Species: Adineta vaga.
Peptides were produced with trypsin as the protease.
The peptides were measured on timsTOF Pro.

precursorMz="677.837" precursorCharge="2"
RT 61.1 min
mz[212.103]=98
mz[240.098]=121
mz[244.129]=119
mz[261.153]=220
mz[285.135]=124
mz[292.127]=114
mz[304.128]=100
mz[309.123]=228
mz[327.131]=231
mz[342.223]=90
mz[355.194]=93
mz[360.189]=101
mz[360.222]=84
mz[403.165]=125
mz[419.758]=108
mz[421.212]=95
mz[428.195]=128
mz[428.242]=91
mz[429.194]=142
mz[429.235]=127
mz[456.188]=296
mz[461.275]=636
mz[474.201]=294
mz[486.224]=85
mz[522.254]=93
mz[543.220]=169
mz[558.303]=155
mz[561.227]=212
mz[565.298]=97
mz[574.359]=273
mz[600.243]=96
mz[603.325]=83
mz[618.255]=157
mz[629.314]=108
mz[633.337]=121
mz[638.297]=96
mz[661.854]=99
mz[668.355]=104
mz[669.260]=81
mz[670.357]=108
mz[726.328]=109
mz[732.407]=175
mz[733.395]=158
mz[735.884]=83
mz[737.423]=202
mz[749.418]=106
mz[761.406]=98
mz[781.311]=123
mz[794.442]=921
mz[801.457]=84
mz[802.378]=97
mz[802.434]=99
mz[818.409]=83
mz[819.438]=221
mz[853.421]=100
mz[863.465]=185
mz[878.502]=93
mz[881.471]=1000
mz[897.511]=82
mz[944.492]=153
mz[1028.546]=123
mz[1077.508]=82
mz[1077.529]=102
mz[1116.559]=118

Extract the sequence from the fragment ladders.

Precursor (2+) at m/z 677.837: neutral mass 1353.659 Da.

y ions in order from the C-terminus, measured from water plus a proton (19.018):
y2 261.153: +242.135 = a gap that could be E + L/I, or K + N
y3 360.222: +99.069 = V
y4 461.275: +101.053 = T
y5 574.359: +113.084 = L/I
y6 737.423: +163.064 = Y
y7 794.442: +57.019 = G
y8 881.471: +87.029 = S
y9 1028.546: +147.075 = F
From the last y ion to the intact peptide (MH+): 326.12 = a gap consistent with Y + Y

b series from the N-terminal end, starting value H+ (1.007):
b 240.098: +239.091 = residues left unassigned
b 327.131: +87.033 = S
b 474.201: +147.070 = F
b 561.227: +87.026 = S
b 618.255: +57.028 = G
b 781.311: +163.056 = Y

The steps fix (239.091 Da)SFSGYLTV(242.135 Da), where a mass stands for residues that they leave open. Each L may be isoleucine.

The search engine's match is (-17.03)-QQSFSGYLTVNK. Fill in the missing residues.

(-17.03)-QQ weighs 239.091, for the gap of 239.091.
NK weighs 242.138, for the gap of 242.135.
Whole peptide: calculated 1353.656 Da, measured 1353.659.

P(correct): 0.99
Fragment assignments:
212.10 → a2
240.10 → b2
244.13 → y2-17
261.15 → y2
292.13 → internal FSG
309.12 → b3-18
327.13 → b3
360.22 → y3
421.21 → internal SGYL
456.19 → b4-18
461.28 → y4
474.20 → b4
543.22 → b5-18
561.23 → b5
574.36 → y5
600.24 → b6-18
618.26 → b6
737.42 → y6
781.31 → b7
794.44 → y7
863.47 → y8-18
881.47 → y8
1028.55 → y9
1077.51 → b10-17